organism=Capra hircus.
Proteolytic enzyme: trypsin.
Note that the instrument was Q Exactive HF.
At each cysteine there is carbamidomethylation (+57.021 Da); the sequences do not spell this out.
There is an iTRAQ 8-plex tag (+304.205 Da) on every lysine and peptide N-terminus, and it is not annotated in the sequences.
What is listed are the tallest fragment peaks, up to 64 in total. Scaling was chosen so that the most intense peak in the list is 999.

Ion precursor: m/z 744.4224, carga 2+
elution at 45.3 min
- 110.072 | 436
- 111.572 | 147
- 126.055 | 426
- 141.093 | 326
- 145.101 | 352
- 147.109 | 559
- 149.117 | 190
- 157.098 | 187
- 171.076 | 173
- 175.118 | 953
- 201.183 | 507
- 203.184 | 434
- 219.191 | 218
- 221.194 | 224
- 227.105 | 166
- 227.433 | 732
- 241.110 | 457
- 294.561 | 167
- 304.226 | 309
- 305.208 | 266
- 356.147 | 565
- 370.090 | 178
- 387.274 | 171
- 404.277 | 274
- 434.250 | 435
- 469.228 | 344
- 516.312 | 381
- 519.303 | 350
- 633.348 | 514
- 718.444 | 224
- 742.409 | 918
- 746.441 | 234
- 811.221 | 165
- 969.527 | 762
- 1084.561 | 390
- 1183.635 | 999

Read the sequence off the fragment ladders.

A neutral mass of 1486.830 Da follows from the precursor at m/z 744.4224 with charge 2+.

The y-ion series, read from the C-terminus, with a start of 19.018 (water plus a proton):
y1 175.118: +156.100 = R
y3 387.274: +212.156 = a gap consistent with L/I + V
y4 516.312: +129.038 = E
y6 742.409: +226.097 = a gap consistent with E + P
y8 969.527: +227.118 = a gap consistent with L/I + N, or Q + V
y9 1084.561: +115.034 = D
Spacing between the final y ion and MH+: 403.28 = V with the terminal +304.21

b series from the N-terminal end, starting value H+ (1.007):
b1 404.277: +403.270 = V with the terminal +304.21
b2 519.303: +115.026 = D
b3 633.348: +114.045 = N
b4 746.441: +113.093 = L/I

That gives VDNL[gap 226.097]E[gap 212.156]R; these steps do not settle the rest. Each L may be isoleucine.

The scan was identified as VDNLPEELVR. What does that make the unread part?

226.097: PE, 226.095 by calculation
212.156: LV, 212.152 by calculation
The peptide's calculated mass is 1486.830 Da.

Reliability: 0.99
Interpreted peaks:
ion	m/z
y1	175.118
int PEE	356.147
y3	387.274
b1	404.277
int LPEE	469.228
y4	516.312
b2	519.303
b3	633.348
y6	742.409
b4	746.441
y8	969.527
y9	1084.561